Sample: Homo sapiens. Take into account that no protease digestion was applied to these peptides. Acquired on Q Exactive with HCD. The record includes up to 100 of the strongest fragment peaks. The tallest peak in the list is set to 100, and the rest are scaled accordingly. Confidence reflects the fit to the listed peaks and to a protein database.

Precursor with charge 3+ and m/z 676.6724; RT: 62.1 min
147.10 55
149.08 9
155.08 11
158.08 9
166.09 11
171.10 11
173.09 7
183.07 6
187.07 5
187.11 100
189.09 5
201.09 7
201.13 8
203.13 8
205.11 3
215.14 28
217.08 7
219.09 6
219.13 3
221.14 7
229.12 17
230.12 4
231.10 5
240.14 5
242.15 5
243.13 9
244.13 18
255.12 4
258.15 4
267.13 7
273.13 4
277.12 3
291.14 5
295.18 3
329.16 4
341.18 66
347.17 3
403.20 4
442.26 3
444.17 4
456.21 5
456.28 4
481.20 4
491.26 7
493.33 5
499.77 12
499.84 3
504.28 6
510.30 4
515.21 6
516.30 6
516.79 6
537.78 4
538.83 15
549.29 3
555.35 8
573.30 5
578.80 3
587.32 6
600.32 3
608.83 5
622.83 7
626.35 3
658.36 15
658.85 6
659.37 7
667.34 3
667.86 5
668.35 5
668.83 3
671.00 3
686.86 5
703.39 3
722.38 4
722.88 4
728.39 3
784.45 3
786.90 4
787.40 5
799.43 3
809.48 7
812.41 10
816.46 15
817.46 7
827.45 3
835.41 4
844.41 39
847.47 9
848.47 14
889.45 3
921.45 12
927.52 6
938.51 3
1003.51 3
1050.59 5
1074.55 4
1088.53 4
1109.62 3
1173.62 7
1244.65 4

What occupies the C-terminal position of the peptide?
The residue is alanine (A).

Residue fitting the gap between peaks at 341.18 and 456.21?
Taking the difference yields 115.03, in agreement with aspartate (D), residue mass 115.03.

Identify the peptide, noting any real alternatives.
SARM(ox)KLNWAVAAGAEDPGPA
Confidence: confident, 99%

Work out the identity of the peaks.
187.11 = y(2), 242.15 = internal-AVA, 244.13 = y(3), 341.18 = y(4), 456.21 = y(5), 537.78 = b(9)^2, 578.80 = b(10)-NH3^2, 587.32 = b(10)^2, 622.83 = b(11)^2, 658.36 = b(12)^2, 671.00 = prec-NH3^3, 686.86 = b(13)^2, 703.39 = b(6), 722.38 = b(14)^2, 722.88 = b(14)^2 isotope, 786.90 = b(15)^2, 787.40 = b(15)^2 isotope, 799.43 = b(7)-H2O, 835.41 = b(16)-H2O^2, 844.41 = b(16)^2, 921.45 = b(18)^2, 1003.51 = b(8), 1074.55 = b(9), 1109.62 = b(10)-CH4SO, 1173.62 = b(10), 1244.65 = b(11)

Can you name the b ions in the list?
b6, b8, b9, b10, b11, b12, b13, b14, b15, b16 and b18.

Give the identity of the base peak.
The peak at m/z 187.11 is y(2): the last 2 residues (PA), charge 1+.

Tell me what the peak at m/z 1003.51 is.
That peak, m/z 1003.51, is b(8): the first 8 residues (SARMKLNW), charge 1+.

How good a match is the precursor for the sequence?
m/z (calc) = 676.6704; error = +2.9 ppm.